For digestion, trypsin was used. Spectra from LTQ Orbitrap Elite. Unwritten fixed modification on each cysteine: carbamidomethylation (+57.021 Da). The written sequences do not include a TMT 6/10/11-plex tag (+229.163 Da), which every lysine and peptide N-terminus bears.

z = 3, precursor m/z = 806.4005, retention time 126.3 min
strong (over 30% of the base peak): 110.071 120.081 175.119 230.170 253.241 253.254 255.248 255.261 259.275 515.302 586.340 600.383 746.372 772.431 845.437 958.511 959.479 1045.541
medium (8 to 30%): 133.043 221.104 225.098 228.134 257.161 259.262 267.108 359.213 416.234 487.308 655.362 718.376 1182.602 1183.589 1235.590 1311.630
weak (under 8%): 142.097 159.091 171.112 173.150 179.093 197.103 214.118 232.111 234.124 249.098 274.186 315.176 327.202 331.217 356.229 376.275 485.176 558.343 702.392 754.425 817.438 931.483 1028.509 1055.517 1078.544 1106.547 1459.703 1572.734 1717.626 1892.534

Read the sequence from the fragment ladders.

Taking the precursor at m/z 806.4005 with its charge of 3+, we get a neutral mass of 2416.180 Da.

y ladder, read from the C-terminal end, beginning with water plus a proton (19.018):
y1 175.119: +156.101 = R
y2 274.186: +99.067 = V
y? 600.383: +326.197 = residues not identified by this step
y? 772.431: +172.048 = a gap, perhaps D + G
y? 958.511: +186.080 = W
y? 1045.541: +87.030 = S
y? 1182.602: +137.061 = H
y? 1311.630: +129.028 = E
The whole peptide (MH+) lies 1105.56 above the last y ion, matching residues not identified by this step

b ladder, read from the N-terminal end, beginning with a proton (1.007):
b1 359.213: +358.206 = E with the terminal +229.16
b2 416.234: +57.021 = G
b3 515.302: +99.068 = V
b4 586.340: +71.038 = A
b5 746.372: +160.032 = C(+57.02)
b6 845.437: +99.065 = V
b7 959.479: +114.042 = N
b8 1106.547: +147.068 = F
b9 1235.590: +129.043 = E

From these steps alone: EGVACVNFEHSW(172.048 Da)(326.197 Da)VR.

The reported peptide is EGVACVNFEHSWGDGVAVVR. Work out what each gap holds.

172.048 = GD (calculated 172.048)
326.197 = GVAV (calculated 326.195)
Whole peptide: calculated 2416.180 Da, measured 2416.180.

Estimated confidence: 0.99
Identified fragments: 110.071 imm. H, 120.081 imm. F, 133.043 imm. C(cam), 159.091 imm. W, 171.112 internal-VA, 175.119 y1, 197.103 internal-HS-CO, 214.118 internal-VN, 225.098 internal-HS, 228.134 internal-GVA, 230.170 intact tag, 249.098 internal-EH-H2O, 257.161 y2-NH3, 267.108 internal-EH, 274.186 y2, 327.202 internal-GVAV, 331.217 a1, 356.229 y3-NH3, 359.213 b1, 416.234 b2, 487.308 a3, 515.302 b3, 558.343 a4, 586.340 b4, 600.383 y6, 718.376 a5, 746.372 b5, 754.425 y8-H2O, 772.431 y8, 817.438 a6, 845.437 b6, 931.483 a7, 958.511 y9, 959.479 b7, 1028.509 y10-NH3, 1045.541 y10, 1106.547 b8, 1182.602 y11, 1235.590 b9, 1311.630 y12